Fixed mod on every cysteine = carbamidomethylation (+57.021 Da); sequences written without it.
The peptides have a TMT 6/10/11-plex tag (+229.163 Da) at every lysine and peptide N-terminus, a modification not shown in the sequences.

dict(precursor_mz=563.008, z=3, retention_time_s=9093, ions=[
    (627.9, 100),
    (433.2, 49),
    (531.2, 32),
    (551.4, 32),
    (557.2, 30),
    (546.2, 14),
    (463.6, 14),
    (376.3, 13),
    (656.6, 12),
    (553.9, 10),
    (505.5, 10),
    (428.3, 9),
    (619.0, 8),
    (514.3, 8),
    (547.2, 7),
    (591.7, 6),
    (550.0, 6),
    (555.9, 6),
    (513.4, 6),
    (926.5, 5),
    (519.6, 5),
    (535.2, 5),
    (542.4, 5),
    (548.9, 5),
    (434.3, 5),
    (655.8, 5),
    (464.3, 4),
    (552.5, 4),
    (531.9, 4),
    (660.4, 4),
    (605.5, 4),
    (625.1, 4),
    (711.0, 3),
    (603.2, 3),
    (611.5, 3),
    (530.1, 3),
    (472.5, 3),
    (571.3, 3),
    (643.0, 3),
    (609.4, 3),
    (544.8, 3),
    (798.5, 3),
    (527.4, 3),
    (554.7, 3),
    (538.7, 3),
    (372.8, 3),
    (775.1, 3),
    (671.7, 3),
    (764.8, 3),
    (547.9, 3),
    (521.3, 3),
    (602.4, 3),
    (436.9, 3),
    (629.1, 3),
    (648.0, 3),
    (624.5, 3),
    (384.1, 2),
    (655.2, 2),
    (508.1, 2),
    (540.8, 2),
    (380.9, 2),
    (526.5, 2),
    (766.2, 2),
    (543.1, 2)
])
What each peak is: b10++ (627.9) | y2 (433.2) | parent-H2O+++ (557.2) | y3 (546.2) | b7++ (463.6) | y1 (376.3) | b11++ (656.6) | b8-H2O++ (505.5) | b6++ (428.3) | b10-H2O++ (619.0) | b8++ (514.3) | b7 (926.5) | y2 isotope (434.3) | y4 (660.4) | b5 (798.5)
Top hit: VIENLGATNLGK (very high, 99%)
Formula: C69[13C]8H133N17[15N]2O22
Explained intensity: 55%
Cleavages seen: 7 of 11
Neutral mass: 1686.002 Da
Order not fixed by the main ion series: V1-L5

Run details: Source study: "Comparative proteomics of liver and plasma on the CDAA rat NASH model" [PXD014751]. Organism of origin: Rattus norvegicus. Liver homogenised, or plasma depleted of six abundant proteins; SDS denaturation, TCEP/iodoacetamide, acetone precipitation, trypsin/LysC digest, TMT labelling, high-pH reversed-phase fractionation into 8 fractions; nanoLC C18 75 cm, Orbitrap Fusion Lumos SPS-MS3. The sample: strain: Han Wistar (RjHan:WI); time: 12 weeks on diet; diet: CDAA and CSAA animals mixed in one TMT plex. The digestion used trypsin. Data were collected with CID fragmentation on Orbitrap Fusion Lumos. Fragment tolerance: 0.5 m/z.